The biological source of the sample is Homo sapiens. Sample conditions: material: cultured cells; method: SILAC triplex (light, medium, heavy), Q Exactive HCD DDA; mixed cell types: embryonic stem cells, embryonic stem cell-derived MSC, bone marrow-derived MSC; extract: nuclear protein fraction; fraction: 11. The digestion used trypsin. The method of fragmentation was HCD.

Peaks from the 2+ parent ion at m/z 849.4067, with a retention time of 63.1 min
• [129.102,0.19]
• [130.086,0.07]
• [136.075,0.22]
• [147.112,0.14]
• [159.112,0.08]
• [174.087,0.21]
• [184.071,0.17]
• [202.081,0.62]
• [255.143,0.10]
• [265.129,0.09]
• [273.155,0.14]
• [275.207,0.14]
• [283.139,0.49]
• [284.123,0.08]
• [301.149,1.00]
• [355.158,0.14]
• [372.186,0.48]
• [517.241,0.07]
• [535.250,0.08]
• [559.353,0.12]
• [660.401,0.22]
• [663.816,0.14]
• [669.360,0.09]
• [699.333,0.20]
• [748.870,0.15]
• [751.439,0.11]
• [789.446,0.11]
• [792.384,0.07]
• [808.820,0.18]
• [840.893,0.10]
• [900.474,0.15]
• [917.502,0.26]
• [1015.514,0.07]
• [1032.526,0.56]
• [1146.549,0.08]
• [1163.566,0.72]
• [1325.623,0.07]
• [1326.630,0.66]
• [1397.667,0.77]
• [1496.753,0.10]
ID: NSVAYMDQQ[Deamidated]TGNLKK - 0.98
Mods: deamidation on Q9
Elemental formula: C71H116N20O26S
Calculated monoisotopic mass: 1696.8090 Da
Precursor error: -6.0 ppm
Matched intensity: 91%
Bond coverage: 12 of 14
Protein match: Collagen alpha-1(I) chain (COL1A1, P02452)
Taxon: Homo sapiens
Matched peaks:
mz,ion
129.102,y1-H2O
130.086,y1-NH3
136.075,imm(Y)
147.112,y1
174.087,a2
184.071,b2-H2O
202.081,b2
273.155,a3
275.207,y2
283.139,b3-H2O
284.123,b3-NH3
301.149,b3
355.158,b4-NH3
372.186,b4
517.241,b5-H2O
535.250,b5
559.353,y5
660.401,y6
663.816,y11²⁺
699.333,y12²⁺
748.870,y13²⁺
789.446,y7
792.384,y14²⁺
840.893,precursor-NH3²⁺
900.474,y8-NH3
917.502,y8
1032.526,y9
1146.549,y10-NH3
1163.566,y10
1326.630,y11
1397.667,y12